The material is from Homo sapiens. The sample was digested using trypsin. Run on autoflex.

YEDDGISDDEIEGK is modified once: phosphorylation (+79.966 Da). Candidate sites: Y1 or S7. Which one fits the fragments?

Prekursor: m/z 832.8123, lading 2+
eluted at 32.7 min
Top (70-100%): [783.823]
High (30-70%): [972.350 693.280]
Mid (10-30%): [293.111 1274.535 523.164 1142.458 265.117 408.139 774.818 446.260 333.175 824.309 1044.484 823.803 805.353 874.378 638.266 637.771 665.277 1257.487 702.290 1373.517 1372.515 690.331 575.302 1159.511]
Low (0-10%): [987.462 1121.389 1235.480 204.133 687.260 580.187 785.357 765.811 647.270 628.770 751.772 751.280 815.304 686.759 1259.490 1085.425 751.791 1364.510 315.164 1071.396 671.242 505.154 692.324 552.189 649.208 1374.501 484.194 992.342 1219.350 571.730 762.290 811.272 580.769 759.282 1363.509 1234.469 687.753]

The fragment evidence, b2 at 293.111, b6 at 693.280 and y8 at 972.350, agrees with S7 but not with Y1. The site is S7, that is, YEDDGIS(+79.97)DDEIEGK.

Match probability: 0.99
Ion assignments:
* 204.133 = y2
* 265.117 = a2
* 293.111 = b2
* 315.164 = y3-H2O
* 333.175 = y3
* 408.139 = b3
* 446.260 = y4
* 505.154 = b4-H2O
* 523.164 = b4
* 552.189 = a5
* 571.730 = y10++
* 575.302 = y5
* 580.187 = b5
* 637.771 = y12-H3PO4++
* 665.277 = a6
* 686.759 = y12++
* 687.260 = y12++ isotope
* 690.331 = y6
* 693.280 = b6
* 702.290 = y13-H3PO4++
* 751.280 = y13++
* 762.290 = b7-H3PO4
* 783.823 = precursor-H3PO4++
* 805.353 = y7
* 823.803 = precursor-H2O++
* 824.309 = precursor-NH3++
* 874.378 = y8-H3PO4
* 972.350 = y8
* 987.462 = y9-H3PO4
* 992.342 = b9-H3PO4
* 1044.484 = y10-H3PO4
* 1085.425 = y9
* 1121.389 = b10-H3PO4
* 1142.458 = y10
* 1159.511 = y11-H3PO4
* 1219.350 = b10
* 1234.469 = b11-H3PO4
* 1257.487 = y11
* 1274.535 = y12-H3PO4
* 1363.509 = b12-H3PO4
* 1364.510 = b12-H3PO4 isotope
* 1372.515 = y12
* 1373.517 = y12 isotope